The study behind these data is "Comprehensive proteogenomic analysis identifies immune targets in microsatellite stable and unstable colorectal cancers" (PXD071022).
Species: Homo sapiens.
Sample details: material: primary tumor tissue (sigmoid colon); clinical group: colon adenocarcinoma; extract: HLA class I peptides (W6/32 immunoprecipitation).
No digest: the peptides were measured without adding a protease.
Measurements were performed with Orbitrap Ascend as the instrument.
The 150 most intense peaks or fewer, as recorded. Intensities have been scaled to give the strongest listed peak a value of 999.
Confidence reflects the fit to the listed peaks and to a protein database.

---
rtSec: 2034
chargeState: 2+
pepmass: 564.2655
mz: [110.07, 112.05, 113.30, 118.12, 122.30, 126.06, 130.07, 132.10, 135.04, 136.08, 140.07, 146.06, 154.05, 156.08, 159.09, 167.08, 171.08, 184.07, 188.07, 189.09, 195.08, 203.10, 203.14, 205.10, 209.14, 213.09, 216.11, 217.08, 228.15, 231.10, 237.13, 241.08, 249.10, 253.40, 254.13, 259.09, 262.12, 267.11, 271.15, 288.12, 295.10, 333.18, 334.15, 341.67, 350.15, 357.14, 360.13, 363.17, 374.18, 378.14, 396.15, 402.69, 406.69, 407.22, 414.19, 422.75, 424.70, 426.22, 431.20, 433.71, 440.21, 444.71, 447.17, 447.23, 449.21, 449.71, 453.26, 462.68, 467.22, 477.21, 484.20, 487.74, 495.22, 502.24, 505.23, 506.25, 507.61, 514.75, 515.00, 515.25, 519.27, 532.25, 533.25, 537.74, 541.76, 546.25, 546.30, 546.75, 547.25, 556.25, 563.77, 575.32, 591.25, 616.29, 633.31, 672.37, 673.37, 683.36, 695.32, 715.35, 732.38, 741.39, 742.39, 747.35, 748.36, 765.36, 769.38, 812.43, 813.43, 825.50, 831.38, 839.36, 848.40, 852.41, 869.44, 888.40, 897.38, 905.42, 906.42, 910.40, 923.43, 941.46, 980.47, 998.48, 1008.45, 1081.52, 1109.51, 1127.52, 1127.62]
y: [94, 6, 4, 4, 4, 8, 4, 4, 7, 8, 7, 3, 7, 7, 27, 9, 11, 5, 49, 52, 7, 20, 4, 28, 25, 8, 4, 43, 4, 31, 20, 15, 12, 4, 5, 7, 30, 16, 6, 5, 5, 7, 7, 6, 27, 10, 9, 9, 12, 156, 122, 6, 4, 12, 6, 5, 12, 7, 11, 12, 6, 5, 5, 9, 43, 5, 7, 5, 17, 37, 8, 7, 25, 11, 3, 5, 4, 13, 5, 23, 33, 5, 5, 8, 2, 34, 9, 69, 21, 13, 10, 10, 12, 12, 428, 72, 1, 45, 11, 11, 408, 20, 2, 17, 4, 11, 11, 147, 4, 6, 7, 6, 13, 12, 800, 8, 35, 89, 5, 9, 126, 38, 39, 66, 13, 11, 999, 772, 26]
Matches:
#1 EEHVNRTGW | 0.99
Molecular formula: C48H70N16O16
Monoisotopic mass: 1126.5156 Da
Error: +0.8 ppm
Explained intensity: 62%
Bonds covered: 8 of 8
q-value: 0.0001
Species: Homo sapiens
Observed mass: 1126.516 Da
Residues the ladder does not order: none
Peak identities: y1 (205.10) | y2 (262.12) | y3 (363.17) | y4 (519.27) | y5 (633.31) | y6 (732.38) | y7 (869.44) | y8 (998.48) | b2 (259.09) | b3 (396.15) | b4 (495.22) | b6 (765.36) | b7 2+ (433.71) | b8 (923.43) | y4-NH3 (502.24) | y5-NH3 (616.29) | y6-NH3 (715.35) | y7-NH3 (852.41) | y7-H2O 2+ (426.22) | y8-H2O (980.47) | b2-H2O (241.08) | b3-H2O (378.14) | b4-H2O (477.21) | b5-H2O (591.25) | b6-H2O (747.35) | b6-H2O 2+ (374.18) | b7-H2O (848.40) | b7-H2O 2+ (424.70) | b8-H2O (905.42) | a2 (231.10) | a4 (467.22) | parent (1127.52) | internal HV-CO (209.14) | internal HV (237.13) | internal EH-H2O (249.10) | internal EH (267.11) | internal NR (271.15) | imm(H) (110.07) | imm(W) (159.09) | b6-H2O isotope (748.36) | b8-H2O isotope (906.42)